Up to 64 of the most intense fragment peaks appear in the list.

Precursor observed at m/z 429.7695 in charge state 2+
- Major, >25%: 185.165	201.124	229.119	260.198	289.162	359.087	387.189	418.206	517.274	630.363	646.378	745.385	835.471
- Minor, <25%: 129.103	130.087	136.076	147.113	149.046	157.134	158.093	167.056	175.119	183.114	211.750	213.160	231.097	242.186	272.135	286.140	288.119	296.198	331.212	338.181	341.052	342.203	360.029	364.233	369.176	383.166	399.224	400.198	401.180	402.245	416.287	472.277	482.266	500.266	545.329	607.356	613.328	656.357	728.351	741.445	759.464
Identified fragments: 147.113 -> y1 +K; 260.198 -> y2 +I; 416.287 -> y4 +GV; 545.329 -> y5 +E; 646.378 -> y6 +T; 759.464 -> y7 +I; 213.160 -> b2 +VI; 129.103 -> y1-H2O; 130.087 -> y1-NH3; 242.186 -> y2-H2O; 741.445 -> y7-H2O; 296.198 -> b3-H2O; 482.266 -> b5-H2O; 185.165 -> a2; 286.140 -> int. EGV; 288.119 -> int. TEG; 387.189 -> int. TEGV; 399.224 -> int. EGVI
Best match: VITEGVIK
Assignment confidence: 99%
Calculated monoisotopic mass: 857.5222 Da
Precursor mass error: +2.6 ppm
Bonds covered: 6 of 7
Protein: HlyD family secretion protein (BruAb1_0317, Q57F67)
Protein's organism: Brucella abortus
Residues whose order the peaks leave open: G5-V6
Apparently also in the isolation window: LDLVENR [z=2] - 175.119 -> y1; 229.119 -> b2; 289.162 -> y2; 342.203 -> b3; 418.206 -> y3; 517.274 -> y4; 630.363 -> y5; 745.385 -> y6

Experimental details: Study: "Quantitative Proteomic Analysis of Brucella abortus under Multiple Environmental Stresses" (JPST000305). Sample: Brucella abortus. Experimental condition: strain: 104-M; material: cells. The proteins underwent trypsin digestion. Mass spectrometer: Q Exactive.